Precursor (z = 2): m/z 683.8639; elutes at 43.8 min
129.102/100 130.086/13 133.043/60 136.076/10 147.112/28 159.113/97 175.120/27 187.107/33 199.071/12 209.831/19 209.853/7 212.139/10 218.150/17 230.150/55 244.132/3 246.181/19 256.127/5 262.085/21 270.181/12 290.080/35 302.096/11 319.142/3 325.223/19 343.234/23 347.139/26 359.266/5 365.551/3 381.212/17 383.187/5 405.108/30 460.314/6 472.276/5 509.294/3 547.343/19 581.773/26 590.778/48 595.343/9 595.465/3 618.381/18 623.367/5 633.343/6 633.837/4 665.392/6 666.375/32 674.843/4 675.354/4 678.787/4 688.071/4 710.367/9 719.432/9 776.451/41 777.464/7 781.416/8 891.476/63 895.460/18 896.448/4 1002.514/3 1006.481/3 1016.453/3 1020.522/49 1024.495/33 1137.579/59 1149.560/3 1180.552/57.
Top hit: TKLENADTLYAK - 99%
PTMs: none | Monoisotopic mass: 1365.7140 Da | Mass error: -0.5 ppm | Protein match: Ribosome biogenesis GTPase YqeH (BSQ49_07870, A0A3Q8CCL2) | Position in protein: 295-306 | Protein's organism: Liquorilactobacillus hordei | Measured neutral mass: 1365.713 Da
Interpreted peaks:
129.102/100(y1-H2O+) 130.086/13(y1-NH3+) 133.043/60(n/a) 136.076/10(imm(Y)) 147.112/28(y1+) 159.113/97(n/a) 175.120/27(n/a) 187.107/33(n/a) 199.071/12(n/a) 209.831/19(n/a) 209.853/7(n/a) 212.139/10(b2-H2O+) 218.150/17(y2+) 230.150/55(b2+) 244.132/3(n/a) 246.181/19(n/a) 256.127/5(n/a) 262.085/21(n/a) 270.181/12(n/a) 290.080/35(n/a) 302.096/11(n/a) 319.142/3(n/a) 325.223/19(b3-H2O+) 343.234/23(b3+) 347.139/26(n/a) 359.266/5(n/a) 365.551/3(n/a) 381.212/17(y3+) 383.187/5(n/a) 405.108/30(n/a) 460.314/6(n/a) 472.276/5(b4+) 509.294/3(n/a) 547.343/19(n/a) 581.773/26(n/a) 590.778/48(n/a) 595.343/9(y5+) 595.465/3(n/a) 618.381/18(n/a) 623.367/5(n/a) 633.343/6(y11++) 633.837/4(n/a) 665.392/6(n/a) 666.375/32(n/a) 674.843/4(n/a) 675.354/4(p-NH3++) 678.787/4(n/a) 688.071/4(n/a) 710.367/9(y6+) 719.432/9(n/a) 776.451/41(n/a) 777.464/7(n/a) 781.416/8(y7+) 891.476/63(n/a) 895.460/18(y8+) 896.448/4(n/a) 1002.514/3(n/a) 1006.481/3(y9-H2O+) 1016.453/3(n/a) 1020.522/49(n/a) 1024.495/33(y9+) 1137.579/59(y10+) 1149.560/3(b10+) 1180.552/57(n/a).
Apparently also in the isolation window: SVC(+57.02)EDGTASTIVK (2+), giving b2+ at 187.11; y2+ at 246.18; b3+ at 347.14; y3+ at 359.27; y4+ at 460.31; y5+ at 547.34; y6+ at 618.38; y7+ at 719.43; y8+ at 776.45; y9+ at 891.48; y10+ at 1020.52; y11+ at 1180.55

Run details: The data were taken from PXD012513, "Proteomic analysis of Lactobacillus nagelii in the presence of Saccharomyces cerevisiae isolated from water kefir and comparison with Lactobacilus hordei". Sample details: organism: Liquorilactobacillus hordei; strain: TMW 1.1822; material: whole culture cells; treatment: none (single culture); time: 10 hour; medium: water kefir medium. Proteins were subjected to digestion with trypsin. Acquisition details: instrument Q Exactive HF, fragmentation HCD.